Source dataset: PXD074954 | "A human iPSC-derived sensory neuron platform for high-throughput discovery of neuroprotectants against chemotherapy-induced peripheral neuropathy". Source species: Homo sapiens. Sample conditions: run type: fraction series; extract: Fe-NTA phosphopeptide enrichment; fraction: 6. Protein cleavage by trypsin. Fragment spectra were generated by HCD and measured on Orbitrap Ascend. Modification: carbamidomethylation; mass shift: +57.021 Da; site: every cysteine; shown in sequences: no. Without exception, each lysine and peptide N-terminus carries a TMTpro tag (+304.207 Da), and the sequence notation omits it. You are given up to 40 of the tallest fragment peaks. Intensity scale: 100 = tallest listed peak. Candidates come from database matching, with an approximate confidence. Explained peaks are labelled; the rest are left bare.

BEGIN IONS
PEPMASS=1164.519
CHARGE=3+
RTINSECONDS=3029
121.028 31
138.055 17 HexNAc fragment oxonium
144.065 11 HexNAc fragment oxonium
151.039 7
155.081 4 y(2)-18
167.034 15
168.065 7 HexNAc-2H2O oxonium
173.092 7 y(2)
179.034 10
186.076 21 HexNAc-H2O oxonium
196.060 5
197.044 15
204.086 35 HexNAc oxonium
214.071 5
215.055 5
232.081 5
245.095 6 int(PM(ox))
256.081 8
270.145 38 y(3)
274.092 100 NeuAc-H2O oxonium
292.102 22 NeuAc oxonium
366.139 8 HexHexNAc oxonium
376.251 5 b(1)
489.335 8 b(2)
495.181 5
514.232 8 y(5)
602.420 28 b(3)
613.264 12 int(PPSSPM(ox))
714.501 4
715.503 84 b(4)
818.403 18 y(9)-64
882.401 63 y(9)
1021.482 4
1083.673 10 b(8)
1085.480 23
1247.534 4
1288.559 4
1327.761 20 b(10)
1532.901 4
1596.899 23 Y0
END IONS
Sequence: ALLIPPSSPM(ox)PGP and O-linked sugar of composition HexNAc2Hex2NeuAc4 (+1894.646 Da), position not fixed by the fragments
Reliability: probable, 90%
Close rivals: none close
Observed mass: 3490.535 Da